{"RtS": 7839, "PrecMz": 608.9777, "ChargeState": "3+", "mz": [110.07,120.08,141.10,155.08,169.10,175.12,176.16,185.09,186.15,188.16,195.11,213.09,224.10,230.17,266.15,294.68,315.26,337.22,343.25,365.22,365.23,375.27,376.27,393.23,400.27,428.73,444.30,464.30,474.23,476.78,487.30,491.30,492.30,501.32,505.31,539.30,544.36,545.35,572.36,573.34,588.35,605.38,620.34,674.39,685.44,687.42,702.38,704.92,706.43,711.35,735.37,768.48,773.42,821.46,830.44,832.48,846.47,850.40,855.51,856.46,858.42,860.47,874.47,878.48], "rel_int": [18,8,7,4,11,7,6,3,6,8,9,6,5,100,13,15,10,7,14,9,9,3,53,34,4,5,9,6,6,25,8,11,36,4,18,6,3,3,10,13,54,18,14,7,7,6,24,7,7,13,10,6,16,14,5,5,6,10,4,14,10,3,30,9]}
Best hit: (+229.16)-YVLTDGPDDDEK(+229.16)
Match probability: 99%
Other candidates: none close
Monoisotopic mass: 1823.9195 Da
Bonds covered: 11 of 11
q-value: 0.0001
Residues the ladder does not order: none
Fragment annotation: [(230.17, "whole tag"), (365.23, "a1"), (376.27, "y1"), (393.23, "b1"), (464.30, "a2"), (474.23, "y6^2"), (487.30, "y2-18"), (492.30, "b2"), (505.31, "y2"), (605.38, "b3"), (620.34, "y3"), (706.43, "b4"), (735.37, "y4"), (821.46, "b5"), (850.40, "y5"), (860.47, "b6-18"), (878.48, "b6")]

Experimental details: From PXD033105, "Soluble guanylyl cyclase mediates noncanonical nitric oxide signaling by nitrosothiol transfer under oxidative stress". The study covers Mus musculus and Rattus norvegicus. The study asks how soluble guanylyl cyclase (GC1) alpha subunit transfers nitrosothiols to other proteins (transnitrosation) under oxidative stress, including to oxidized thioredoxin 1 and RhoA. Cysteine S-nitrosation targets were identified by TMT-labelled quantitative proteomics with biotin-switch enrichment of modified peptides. The digesting enzyme was trypsin. The data come from Q Exactive HF.